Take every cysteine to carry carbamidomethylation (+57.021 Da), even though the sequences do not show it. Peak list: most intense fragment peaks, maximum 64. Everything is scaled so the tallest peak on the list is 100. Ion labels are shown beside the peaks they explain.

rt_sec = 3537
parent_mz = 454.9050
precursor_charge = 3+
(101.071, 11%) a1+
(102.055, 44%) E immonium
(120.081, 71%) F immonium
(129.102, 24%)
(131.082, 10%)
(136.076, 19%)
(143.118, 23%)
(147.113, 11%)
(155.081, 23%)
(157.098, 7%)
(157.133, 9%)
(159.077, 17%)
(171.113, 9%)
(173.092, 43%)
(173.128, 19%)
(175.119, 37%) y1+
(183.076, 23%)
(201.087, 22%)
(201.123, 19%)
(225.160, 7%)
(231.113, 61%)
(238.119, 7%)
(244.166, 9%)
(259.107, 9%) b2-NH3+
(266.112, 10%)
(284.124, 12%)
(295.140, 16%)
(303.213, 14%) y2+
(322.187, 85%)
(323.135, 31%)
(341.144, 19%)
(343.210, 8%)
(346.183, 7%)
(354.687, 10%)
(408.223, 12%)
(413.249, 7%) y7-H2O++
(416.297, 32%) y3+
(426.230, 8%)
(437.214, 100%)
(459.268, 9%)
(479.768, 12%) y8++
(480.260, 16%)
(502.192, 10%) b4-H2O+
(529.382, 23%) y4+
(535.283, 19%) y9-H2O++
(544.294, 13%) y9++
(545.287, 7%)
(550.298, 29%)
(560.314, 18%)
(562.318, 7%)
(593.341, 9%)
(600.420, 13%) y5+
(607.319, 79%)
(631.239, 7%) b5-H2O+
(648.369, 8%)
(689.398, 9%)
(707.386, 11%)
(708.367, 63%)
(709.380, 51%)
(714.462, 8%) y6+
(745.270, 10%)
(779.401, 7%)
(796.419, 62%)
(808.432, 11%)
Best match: QFEDENALLKR, 0.99
Calculated mass: 1361.6939 Da; Cleavages seen: 8 of 10; Order not fixed by the main ion series: Q1-F2, D4-E5
Probable second peptide in the scan: EATGIDFR, 2+, precursor 454.73. Ions: 201.09 is b2+, 322.19 is y2+, 437.21 is y3+, 550.30 is y4+, 607.32 is y5+, 708.37 is y6+, 779.40 is y7+

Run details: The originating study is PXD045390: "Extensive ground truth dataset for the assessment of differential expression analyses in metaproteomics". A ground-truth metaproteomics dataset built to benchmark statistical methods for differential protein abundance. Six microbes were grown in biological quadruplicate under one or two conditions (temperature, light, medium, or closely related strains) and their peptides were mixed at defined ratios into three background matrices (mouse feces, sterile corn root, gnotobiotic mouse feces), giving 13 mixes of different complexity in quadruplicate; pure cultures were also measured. The protein sample was treated with trypsin for digestion. The peptide ions were fragmented by HCD; the mass spectrometer was Orbitrap Exploris 480.